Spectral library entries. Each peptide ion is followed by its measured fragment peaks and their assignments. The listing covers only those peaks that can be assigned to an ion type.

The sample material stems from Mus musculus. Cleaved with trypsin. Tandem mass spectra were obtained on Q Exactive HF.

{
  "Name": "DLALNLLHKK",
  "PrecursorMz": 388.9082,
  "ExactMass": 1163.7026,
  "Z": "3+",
  "msms": {"110.072": [7, "imm H"], "129.102": [23, "y1-H2O"], "130.086": [14, "y1-NH3"], "147.113": [24, "y1"], "201.123": [100, "a2"], "229.118": [11, "b2"], "275.207": [5, "y2"], "299.172": [7, "int. ALN"], "376.742": [11, "y6++"], "412.268": [9, "y3"], "433.284": [12, "y7++"], "468.803": [16, "y8++"], "478.278": [5, "int. NLLH"], "525.351": [10, "y4"], "638.435": [7, "y5"], "752.477": [24, "y6"]}
}
Probability correct: 99%

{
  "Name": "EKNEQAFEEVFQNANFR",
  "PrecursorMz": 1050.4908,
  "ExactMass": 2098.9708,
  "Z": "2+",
  "msms": {"101.071": [9, "imm Q"], "120.081": [7, "imm F"], "175.119": [25, "y1"], "216.098": [6, "int. NE-CO"], "226.082": [7, "int. NE-H2O"], "240.134": [53, "b2-H2O"], "244.092": [22, "int. NE"], "258.145": [12, "b2"], "322.187": [20, "y2"], "354.142": [6, "int. NEQ-H2O"], "354.177": [7, "b3-H2O"], "372.151": [24, "int. NEQ"], "372.188": [30, "b3"], "436.229": [22, "y3"], "443.188": [19, "int. NEQA"], "483.218": [22, "b4-H2O"], "501.229": [7, "b4"], "507.266": [31, "y4"], "611.278": [8, "b5-H2O"], "621.311": [50, "y5"], "629.289": [8, "b5"], "682.318": [8, "b6-H2O"], "683.307": [6, "b6-NH3"], "700.325": [10, "b6"], "749.371": [45, "y6"], "896.438": [92, "y7"], "976.434": [11, "b8"], "995.504": [42, "y8"], "1041.479": [34, "precursor-H2O++"], "1041.989": [68, "precursor-NH3++"], "1124.550": [69, "y9"], "1204.544": [19, "b10"], "1236.577": [7, "y10-NH3"], "1253.593": [83, "y10"], "1400.662": [100, "y11"], "1471.696": [96, "y12"], "1582.726": [20, "y13-NH3"], "1599.760": [44, "y13"], "1728.797": [25, "y14"], "1842.830": [22, "y15"]}
}
Probability correct: 99%

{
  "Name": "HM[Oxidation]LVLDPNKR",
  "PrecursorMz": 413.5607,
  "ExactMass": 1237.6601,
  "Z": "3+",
  "msms": {"110.072": [32, "imm H"], "175.119": [48, "y1"], "257.658": [100, "y4++"], "285.102": [12, "b2"], "303.215": [11, "y2"], "392.227": [12, "precursor-CH4SO+++"], "398.186": [13, "b3"], "417.258": [25, "y3"], "433.255": [7, "b4-CH4SO"], "497.253": [31, "b4"], "514.309": [69, "y4"], "629.338": [8, "y5"], "661.370": [8, "b6-CH4SO"]}
}
Probability correct: 99%

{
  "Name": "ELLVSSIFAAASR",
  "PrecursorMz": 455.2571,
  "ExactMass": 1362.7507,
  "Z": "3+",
  "msms": {"120.081": [100, "imm F"], "175.119": [7, "y1"], "215.139": [8, "a2"], "243.134": [9, "b2"], "262.151": [6, "y2"], "333.188": [25, "y3"], "338.206": [10, "b3-H2O"], "404.225": [65, "y4"], "475.263": [68, "y5"], "622.331": [54, "y6"]}
}
Probability correct: 99%